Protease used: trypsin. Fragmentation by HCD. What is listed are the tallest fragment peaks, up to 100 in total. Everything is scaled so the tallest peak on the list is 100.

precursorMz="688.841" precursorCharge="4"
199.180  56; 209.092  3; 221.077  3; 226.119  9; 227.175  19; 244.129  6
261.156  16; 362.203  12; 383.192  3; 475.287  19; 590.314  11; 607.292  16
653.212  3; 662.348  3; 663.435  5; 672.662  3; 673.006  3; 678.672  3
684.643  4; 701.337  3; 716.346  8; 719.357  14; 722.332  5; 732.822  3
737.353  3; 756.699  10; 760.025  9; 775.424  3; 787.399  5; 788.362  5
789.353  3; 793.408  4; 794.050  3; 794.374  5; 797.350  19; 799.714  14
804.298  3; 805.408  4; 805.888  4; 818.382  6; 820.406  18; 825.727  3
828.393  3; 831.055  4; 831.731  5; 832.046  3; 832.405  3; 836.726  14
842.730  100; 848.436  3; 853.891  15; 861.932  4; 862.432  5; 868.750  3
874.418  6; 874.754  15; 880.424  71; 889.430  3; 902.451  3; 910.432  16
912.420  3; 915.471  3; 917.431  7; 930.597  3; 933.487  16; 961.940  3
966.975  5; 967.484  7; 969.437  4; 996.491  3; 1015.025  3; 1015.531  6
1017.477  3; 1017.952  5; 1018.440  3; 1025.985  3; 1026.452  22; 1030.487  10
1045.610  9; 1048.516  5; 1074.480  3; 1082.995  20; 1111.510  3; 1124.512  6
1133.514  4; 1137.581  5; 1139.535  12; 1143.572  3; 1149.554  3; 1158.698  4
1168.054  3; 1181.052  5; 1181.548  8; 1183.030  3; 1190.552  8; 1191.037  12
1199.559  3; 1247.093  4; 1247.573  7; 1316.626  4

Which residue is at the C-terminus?
Lysine, written K.

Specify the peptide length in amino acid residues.
22 amino acid residues.

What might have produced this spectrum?
  ILEEMREEIHRHMDITEDLTNK (high)

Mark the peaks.
842.730 -> y20+++, 880.424 -> y21+++, 199.180 -> a2, 475.287 -> y4, 227.175 -> b2, 820.406 -> y7, 933.487 -> y8, 607.292 -> b14+++, 261.156 -> y2, 910.432 -> b14++, 799.714 -> y19+++, 719.357 -> y6, 1139.535 -> b18++, 362.203 -> y3, 590.314 -> y5, 1030.487 -> b8, 756.699 -> y18+++, 760.025 -> b18+++, 1190.552 -> y19-NH3++, 967.484 -> b15++ 13C, 244.129 -> y2-NH3, 787.399 -> b12++, 862.432 -> y14++ 13C, 1048.516 -> y9, 966.975 -> b15++, 1316.626 -> y11, 861.932 -> y14++, 678.672 -> b16+++, 915.471 -> y8-H2O, 1143.572 -> b9

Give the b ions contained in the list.
b2, b8, b9, b12, b14, b15, b16 and b18.

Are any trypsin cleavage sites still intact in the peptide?
Total missed: 2 (after R6 and R11).